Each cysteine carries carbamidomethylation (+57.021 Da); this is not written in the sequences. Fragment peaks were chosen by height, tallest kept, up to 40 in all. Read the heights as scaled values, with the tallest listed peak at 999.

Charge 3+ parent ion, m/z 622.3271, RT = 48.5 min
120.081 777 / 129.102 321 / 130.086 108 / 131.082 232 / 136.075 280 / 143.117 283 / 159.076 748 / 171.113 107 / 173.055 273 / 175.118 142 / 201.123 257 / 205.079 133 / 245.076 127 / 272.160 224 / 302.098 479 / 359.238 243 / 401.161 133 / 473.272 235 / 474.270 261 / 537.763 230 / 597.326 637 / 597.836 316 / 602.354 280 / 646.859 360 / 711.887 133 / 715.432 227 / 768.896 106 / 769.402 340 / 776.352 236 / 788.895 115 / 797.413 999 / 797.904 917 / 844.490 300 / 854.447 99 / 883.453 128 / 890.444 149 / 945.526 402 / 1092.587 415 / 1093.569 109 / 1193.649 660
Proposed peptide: TGLGDEVTFTEIKDLAR (confident)
PTMs: none
Molecular formula: C81H133N21O29
Taxon: Bacillus subtilis
Measured neutral mass: 1863.959 Da
Peptide ends: one end was not made by the enzyme
Identified fragments:
120.081  immonium F
131.082  a2
143.117  GL-CO internal
159.076  b2
171.113  GL internal
173.055  GD internal
175.118  y1
201.123  VT internal
245.076  DE internal
272.160  b3
302.098  GDE internal
359.238  y3
473.272  y8(2+)
474.270  y4
597.326  y10(2+)
602.354  y5
646.859  y11(2+)
768.896  y13(2+)
788.895  y14-NH3(2+)
797.413  y14(2+)
844.490  y7
945.526  y8
1092.587  y9
1193.649  y10

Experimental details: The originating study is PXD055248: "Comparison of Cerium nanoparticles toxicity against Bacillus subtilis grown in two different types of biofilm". Biological source: Bacillus subtilis. Recorded for this sample: strain: NCIB3610. The enzyme used for digestion was trypsin. Acquired on Q Exactive.